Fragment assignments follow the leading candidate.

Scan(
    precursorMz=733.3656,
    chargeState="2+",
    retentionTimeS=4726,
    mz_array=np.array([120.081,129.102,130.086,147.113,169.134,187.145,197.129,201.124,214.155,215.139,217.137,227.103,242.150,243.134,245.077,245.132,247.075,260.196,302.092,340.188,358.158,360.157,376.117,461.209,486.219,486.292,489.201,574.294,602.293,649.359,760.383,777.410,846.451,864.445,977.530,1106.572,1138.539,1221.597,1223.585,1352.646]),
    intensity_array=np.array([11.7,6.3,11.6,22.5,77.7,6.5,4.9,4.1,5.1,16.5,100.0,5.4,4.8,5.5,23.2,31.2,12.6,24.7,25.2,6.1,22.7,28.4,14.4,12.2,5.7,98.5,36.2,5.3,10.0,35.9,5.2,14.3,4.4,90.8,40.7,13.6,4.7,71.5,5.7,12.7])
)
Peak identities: 129.102: y1-H2O, 130.086: y1-NH3, 147.113: y1, 201.124: internal LS, 215.139: internal EL-CO, 217.137: a2, 227.103: internal PE, 243.134: internal EL, 245.077: internal DE, 245.132: b2, 247.075: internal MD, 260.196: y2, 340.188: internal PEI, 358.158: internal DEL, 360.157: b3, 376.117: internal MDE, 461.209: a4, 486.292: y4, 489.201: b4, 649.359: y5, 760.383: y6-NH3, 777.410: y6, 864.445: y7, 977.530: y8, 1106.572: y9, 1221.597: y10, 1352.646: y11
Candidates:
- LMDELSQYPEIK - secure, 99%
Mods: none | Formula: C65H104N14O22S | Calculated monoisotopic mass: 1464.7170 Da | Error: -0.3 ppm | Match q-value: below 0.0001 | From protein: Cyclic-di-AMP phosphodiesterase (BSQ49_00060, A0A3Q8CJC5) | Location: 400-411 | Measured neutral mass: 1464.717 Da | Residues the ladder does not order: P9-E10

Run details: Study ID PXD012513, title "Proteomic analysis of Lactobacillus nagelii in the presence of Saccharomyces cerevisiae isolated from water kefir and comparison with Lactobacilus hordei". Label-free proteomics of water kefir lactic acid bacteria (Lactobacillus nagelii and Lactobacillus hordei) grown alone or in co-culture with Saccharomyces cerevisiae, to predict metabolic exchange between bacteria and yeast. Cultures were grown in water kefir medium for 10 h in triplicate; this dataset holds a single-culture L. hordei run. Conditions of this sample: organism: Liquorilactobacillus hordei; strain: TMW 1.1822; material: whole culture cells; treatment: none (single culture); time: 10 hour; medium: water kefir medium. The protease used was trypsin. Spectra from Q Exactive HF, fragmentation method HCD.